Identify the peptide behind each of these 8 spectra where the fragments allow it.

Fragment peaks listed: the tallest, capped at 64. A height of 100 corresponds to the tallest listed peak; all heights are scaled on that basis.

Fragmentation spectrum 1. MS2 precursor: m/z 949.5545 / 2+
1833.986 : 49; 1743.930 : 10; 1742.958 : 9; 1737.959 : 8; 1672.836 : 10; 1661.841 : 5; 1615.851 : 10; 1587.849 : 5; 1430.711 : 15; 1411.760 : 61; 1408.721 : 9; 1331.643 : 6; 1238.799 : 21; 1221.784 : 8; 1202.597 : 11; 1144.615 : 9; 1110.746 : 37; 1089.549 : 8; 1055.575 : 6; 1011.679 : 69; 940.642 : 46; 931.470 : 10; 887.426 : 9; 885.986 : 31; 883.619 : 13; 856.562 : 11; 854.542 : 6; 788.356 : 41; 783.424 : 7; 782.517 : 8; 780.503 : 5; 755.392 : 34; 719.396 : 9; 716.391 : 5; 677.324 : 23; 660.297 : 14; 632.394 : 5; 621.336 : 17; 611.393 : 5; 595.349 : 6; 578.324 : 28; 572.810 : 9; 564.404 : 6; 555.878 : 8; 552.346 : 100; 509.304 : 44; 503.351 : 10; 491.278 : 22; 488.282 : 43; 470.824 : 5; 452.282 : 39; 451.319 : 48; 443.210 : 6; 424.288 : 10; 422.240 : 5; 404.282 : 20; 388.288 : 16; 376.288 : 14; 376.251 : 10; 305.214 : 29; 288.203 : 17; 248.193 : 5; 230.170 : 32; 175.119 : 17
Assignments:
- y1, 451.32
- y2, 883.62
- y3, 940.64
- y4, 1011.68
- y5, 1110.75
- y5 2+, 555.88
- y6, 1238.80
- b1, 452.28
- b2, 509.30
- b3, 660.30
- b4, 788.36
- b5, 887.43
- y6-NH3, 1221.78
- y6-NH3 2+, 611.39
- a1, 424.29
- cleaved tag, 305.21
Sequences that fit:
* [+304.2071]-FGC[+47.9847]QVAGK[+304.2071]K[+304.2071] | 0.40

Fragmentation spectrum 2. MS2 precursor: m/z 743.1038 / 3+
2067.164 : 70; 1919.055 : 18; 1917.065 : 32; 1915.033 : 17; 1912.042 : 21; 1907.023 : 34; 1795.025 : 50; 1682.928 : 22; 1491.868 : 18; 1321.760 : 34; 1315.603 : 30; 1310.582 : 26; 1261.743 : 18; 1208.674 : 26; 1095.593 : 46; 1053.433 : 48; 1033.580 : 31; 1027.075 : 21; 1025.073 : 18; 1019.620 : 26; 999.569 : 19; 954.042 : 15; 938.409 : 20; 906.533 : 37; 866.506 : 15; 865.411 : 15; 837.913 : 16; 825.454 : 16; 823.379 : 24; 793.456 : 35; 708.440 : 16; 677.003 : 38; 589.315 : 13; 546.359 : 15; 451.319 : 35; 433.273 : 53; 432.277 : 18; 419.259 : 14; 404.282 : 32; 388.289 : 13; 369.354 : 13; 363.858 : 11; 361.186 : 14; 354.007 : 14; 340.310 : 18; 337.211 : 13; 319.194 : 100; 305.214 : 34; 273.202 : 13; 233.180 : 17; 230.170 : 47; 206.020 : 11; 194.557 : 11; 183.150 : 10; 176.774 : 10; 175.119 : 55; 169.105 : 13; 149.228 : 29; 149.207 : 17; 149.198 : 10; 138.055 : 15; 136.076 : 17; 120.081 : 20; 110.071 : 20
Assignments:
- y1, 175.12
- y4 2+, 419.26
- y6, 1095.59
- y7, 1208.67
- y8, 1321.76
- y12, 1795.03
- b1, 433.27
- b2, 546.36
- b4, 793.46
- b5, 906.53
- b6, 1019.62
- b8, 1261.74
- a3, 708.44
- internal LW(kyn)G, 361.19
- cleaved tag, 305.21
Sequences that fit:
* (tmtpro)-QLW(kyn)GLLIEETEK(tmtpro)R | 0.90

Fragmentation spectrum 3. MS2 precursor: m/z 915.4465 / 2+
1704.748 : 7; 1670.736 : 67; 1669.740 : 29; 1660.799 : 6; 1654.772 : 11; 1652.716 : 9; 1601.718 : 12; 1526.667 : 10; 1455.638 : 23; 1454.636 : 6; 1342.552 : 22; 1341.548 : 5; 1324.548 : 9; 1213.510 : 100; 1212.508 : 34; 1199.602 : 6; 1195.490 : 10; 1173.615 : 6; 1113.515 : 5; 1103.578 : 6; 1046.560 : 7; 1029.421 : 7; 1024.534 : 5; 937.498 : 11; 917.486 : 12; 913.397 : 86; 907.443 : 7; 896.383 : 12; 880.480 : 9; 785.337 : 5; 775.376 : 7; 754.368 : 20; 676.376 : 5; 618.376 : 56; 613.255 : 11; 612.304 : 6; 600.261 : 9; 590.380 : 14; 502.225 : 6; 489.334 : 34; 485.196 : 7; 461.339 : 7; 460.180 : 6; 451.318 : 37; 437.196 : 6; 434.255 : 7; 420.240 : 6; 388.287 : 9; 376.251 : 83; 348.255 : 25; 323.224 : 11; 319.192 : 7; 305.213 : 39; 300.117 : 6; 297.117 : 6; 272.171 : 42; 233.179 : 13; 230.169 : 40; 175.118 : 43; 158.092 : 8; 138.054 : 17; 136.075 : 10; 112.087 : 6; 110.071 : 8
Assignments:
- y1, 175.12
- y3, 437.20
- y4, 600.26
- y6, 785.34
- y7, 913.40
- y10, 1212.51
- y11, 1341.55
- y12, 1454.64
- b1, 376.25
- b2, 489.33
- b3, 618.38
- b6, 917.49
- y1-NH3, 158.09
- y10-NH3, 1195.49
- a1, 348.26
- a2, 461.34
- a3, 590.38
- internal PSD, 300.12
- internal PSDQG, 485.20
- internal PSDQGQ, 613.26
- imm R-NH3, 112.09
- imm Y, 136.08
- cleaved tag, 305.21
Sequences that fit:
* [+304.2071]-AIEPSDQGQYLC[+45.9877]R | 0.90

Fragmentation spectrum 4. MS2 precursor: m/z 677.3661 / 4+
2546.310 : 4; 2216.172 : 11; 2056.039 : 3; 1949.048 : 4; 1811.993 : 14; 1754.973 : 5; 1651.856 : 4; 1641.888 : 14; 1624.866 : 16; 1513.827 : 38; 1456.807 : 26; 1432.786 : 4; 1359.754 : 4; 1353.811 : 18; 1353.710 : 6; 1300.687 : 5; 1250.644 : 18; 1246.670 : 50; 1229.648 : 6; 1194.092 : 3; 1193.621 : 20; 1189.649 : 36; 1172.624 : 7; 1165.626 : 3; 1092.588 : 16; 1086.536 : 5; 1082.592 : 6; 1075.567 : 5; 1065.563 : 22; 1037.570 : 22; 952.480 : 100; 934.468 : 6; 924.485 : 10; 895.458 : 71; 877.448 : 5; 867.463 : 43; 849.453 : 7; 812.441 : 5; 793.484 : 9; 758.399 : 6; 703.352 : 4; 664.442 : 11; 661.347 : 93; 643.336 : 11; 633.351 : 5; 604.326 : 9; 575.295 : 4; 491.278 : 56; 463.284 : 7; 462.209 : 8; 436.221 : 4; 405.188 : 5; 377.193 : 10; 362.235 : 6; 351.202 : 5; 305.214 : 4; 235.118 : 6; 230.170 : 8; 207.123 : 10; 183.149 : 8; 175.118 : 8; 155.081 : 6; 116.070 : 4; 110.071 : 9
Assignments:
- y1, 175.12
- y3, 664.44
- y4, 793.48
- y7, 1092.59
- y8, 1189.65
- y9, 1246.67
- y10, 1359.75
- y11, 1456.81
- y12, 1513.83
- y13, 1641.89
- y14, 1754.97
- y15, 1811.99
- y16, 1949.05
- y19, 2216.17
- b1, 362.24
- b2, 491.28
- b3, 604.33
- b4, 661.35
- b5, 758.40
- b6, 895.46
- b7, 952.48
- b8, 1065.56
- b9, 1193.62
- b10, 1250.64
- y7-NH3, 1075.57
- y8-NH3, 1172.62
- y9-NH3, 1229.65
- y13-NH3, 1624.87
- y13-H2O 2+, 812.44
- b4-H2O, 643.34
- b6-H2O, 877.45
- b7-H2O, 934.47
- a2, 463.28
- a4, 633.35
- a6, 867.46
- a7, 924.49
- a8, 1037.57
- a9, 1165.63
- internal GP, 155.08
- internal PH-CO, 207.12
- internal PH, 235.12
- internal P(ox)GPH, 405.19
- internal P(ox)GPHG, 462.21
- internal P(ox)GPHGI, 575.30
- imm H, 110.07
- cleaved tag, 305.21
Sequences that fit:
* (tmtpro)-GEP(ox)GPHGIQGPIGPP(ox)GEEGK(tmtpro)R | 0.75

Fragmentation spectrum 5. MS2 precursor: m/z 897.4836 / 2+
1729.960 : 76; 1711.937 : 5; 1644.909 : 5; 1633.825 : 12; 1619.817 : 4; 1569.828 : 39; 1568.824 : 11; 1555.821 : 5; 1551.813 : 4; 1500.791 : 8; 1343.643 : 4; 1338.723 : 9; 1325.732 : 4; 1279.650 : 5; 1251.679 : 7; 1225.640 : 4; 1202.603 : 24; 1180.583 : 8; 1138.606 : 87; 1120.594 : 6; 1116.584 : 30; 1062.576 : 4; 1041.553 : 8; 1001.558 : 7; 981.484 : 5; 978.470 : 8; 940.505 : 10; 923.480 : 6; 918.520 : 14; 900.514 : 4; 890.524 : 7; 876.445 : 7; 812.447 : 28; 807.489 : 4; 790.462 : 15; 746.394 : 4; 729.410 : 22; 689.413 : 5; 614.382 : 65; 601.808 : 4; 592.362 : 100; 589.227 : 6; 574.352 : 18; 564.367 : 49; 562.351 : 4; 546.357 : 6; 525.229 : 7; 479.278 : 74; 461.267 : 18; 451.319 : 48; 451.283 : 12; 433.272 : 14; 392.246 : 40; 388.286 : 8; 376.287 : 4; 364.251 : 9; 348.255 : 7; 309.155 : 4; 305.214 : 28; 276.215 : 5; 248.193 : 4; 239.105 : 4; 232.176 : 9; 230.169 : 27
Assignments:
- y1, 451.32
- y2, 614.38
- y3, 729.41
- y4, 876.45
- y7, 1202.60
- y7 2+, 601.81
- b1, 392.25
- b2, 479.28
- b3, 592.36
- b4, 689.41
- b5, 790.46
- b6, 918.52
- b8, 1180.58
- b9, 1343.64
- y4-CH4SO, 812.45
- y5-CH4SO, 940.51
- y6-CH4SO, 1041.55
- y7-CH4SO, 1138.61
- y9-CH4SO, 1338.72
- b2-H2O, 461.27
- b3-H2O, 574.35
- b6-H2O, 900.51
- b7-CH4SO, 1001.56
- b8-CH4SO, 1116.58
- b9-CH4SO, 1279.65
- a1, 364.25
- a2, 451.28
- a3, 564.37
- a6, 890.52
- internal PTQM(ox)D, 589.23
- cleaved tag, 305.21
Sequences that fit:
* (tmtpro)-SSLPTQM(ox)DYK(tmtpro) | 0.99
Peptide ends: one end was not made by the enzyme

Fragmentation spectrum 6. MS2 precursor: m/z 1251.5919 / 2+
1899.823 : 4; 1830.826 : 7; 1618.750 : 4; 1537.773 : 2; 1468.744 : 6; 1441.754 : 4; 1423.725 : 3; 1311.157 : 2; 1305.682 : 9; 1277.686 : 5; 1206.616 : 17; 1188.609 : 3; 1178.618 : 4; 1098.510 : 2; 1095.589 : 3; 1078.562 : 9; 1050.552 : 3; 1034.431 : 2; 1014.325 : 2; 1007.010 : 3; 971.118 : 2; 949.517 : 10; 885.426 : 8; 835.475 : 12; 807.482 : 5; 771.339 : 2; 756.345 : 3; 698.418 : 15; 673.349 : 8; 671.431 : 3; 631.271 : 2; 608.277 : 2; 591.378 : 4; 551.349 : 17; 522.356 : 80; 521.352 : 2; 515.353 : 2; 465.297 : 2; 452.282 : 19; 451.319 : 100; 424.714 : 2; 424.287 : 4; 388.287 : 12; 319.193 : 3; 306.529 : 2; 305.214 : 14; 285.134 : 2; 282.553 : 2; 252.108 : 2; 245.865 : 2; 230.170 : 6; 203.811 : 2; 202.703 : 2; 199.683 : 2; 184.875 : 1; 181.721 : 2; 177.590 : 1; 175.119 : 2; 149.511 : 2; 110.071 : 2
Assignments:
- y1, 451.32
- y2, 522.36
- y3, 673.35
- y5, 885.43
- y6, 1034.43
- b1, 452.28
- b2, 551.35
- b3, 698.42
- b4, 835.48
- b5, 949.52
- b6, 1078.56
- b7, 1206.62
- b8, 1305.68
- b9, 1468.74
- b7-H2O, 1188.61
- a1, 424.29
- a4, 807.48
- a7, 1178.62
- a8, 1277.69
- internal HN, 252.11
- internal FH, 285.13
- imm H, 110.07
- cleaved tag, 305.21
Sequences that fit:
* [+304.2071]-FVFHNEQVYC[+45.9877]PDC[+47.9847]AK[+304.2071] | 0.40

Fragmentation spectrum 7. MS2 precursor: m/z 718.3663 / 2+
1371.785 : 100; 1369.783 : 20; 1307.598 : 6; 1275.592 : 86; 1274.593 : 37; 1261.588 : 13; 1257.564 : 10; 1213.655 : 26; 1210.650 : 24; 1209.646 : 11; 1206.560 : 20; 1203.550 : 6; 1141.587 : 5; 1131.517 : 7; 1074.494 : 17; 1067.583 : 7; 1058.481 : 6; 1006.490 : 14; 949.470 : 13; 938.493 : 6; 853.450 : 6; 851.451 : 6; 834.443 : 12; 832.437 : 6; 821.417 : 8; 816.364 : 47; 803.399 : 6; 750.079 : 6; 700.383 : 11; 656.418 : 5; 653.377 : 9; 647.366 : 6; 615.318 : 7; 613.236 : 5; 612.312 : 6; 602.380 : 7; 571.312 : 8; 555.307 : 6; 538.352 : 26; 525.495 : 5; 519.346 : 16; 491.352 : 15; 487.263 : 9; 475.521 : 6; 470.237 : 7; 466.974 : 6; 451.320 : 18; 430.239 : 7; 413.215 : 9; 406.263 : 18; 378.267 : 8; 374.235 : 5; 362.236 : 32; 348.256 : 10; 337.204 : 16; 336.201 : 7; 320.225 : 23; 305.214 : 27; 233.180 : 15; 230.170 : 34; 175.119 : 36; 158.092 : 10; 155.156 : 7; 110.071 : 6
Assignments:
- y1, 175.12
- y4, 430.24
- y5, 487.26
- y6, 615.32
- y10, 1074.49
- b1, 362.24
- b5, 821.42
- b6, 949.47
- b7, 1006.49
- y1-NH3, 158.09
- y4-NH3, 413.22
- y5-NH3, 470.24
- y7-NH3, 816.36
- b5-H2O, 803.40
- cleaved tag, 305.21
Sequences that fit:
* (tmtpro)-GPGSW(diox)QGPSAR | 0.85

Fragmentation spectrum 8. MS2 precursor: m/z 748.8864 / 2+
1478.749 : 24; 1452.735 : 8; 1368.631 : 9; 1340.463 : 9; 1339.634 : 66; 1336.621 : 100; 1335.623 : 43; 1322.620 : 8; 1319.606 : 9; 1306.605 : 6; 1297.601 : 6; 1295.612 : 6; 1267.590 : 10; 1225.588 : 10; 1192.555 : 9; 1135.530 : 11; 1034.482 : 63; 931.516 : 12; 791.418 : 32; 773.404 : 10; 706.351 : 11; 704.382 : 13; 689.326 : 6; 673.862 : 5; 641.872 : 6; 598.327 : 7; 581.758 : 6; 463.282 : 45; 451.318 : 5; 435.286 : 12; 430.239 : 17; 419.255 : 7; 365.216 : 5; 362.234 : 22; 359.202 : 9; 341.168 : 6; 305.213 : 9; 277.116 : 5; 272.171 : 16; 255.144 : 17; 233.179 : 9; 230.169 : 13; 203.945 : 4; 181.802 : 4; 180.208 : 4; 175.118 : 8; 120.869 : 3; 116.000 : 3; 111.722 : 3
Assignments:
- y1, 175.12
- y2, 272.17
- y3, 359.20
- y4, 430.24
- y6, 706.35
- y10, 1034.48
- y11, 1135.53
- b1, 362.23
- b2, 463.28
- b5, 704.38
- b6, 791.42
- b10, 1225.59
- y2-NH3, 255.14
- y6-NH3, 689.33
- b6-H2O, 773.40
- a2, 435.29
- internal P(ox)Y, 277.12
- cleaved tag, 305.21
Sequences that fit:
* (tmtpro)-GTPGSSP(ox)YASPR | 0.75

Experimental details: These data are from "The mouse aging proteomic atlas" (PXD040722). Species: Mus musculus. Digestion was done with trypsin. Mass spectrometer: Orbitrap Fusion Lumos.